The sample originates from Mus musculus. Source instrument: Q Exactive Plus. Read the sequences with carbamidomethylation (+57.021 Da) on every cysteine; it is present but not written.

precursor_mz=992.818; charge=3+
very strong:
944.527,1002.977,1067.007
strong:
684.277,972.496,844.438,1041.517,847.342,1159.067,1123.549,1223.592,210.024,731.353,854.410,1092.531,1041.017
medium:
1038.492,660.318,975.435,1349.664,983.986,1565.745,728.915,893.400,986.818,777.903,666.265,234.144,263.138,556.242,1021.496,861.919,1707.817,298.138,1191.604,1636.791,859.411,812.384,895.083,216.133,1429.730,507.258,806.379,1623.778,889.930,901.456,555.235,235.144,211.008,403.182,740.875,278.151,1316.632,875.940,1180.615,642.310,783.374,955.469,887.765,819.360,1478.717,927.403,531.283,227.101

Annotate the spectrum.
  234.14 y2
  507.26 y4
  893.40 y7
  1021.50 y8
  1092.53 y9
  1191.60 y10
  1349.66 y12
  1478.72 y13
  1565.75 y14
  783.37 y14(2+)
  1636.79 y15
  1707.82 y16
  854.41 y16(2+)
  889.93 y17(2+)
  1002.98 y19(2+)
  1038.49 y20(2+)
  1067.01 y21(2+)
  1123.55 y22(2+)
  1159.07 y23(2+)
  1223.59 y24(2+)
  887.77 y26(3+)
  403.18 b4
  660.32 b6
  731.35 b7
  844.44 b8
  901.46 b9
  972.50 b10
  216.13 y2-18
  298.14 b3-18
  642.31 b6-18
  955.47 b10-17
  986.82 prec-18(3+)
  227.10 int. PE

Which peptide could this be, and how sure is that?
LSDSKEALGAPEAAASEGTVAKEQECISK
Certainty: very strong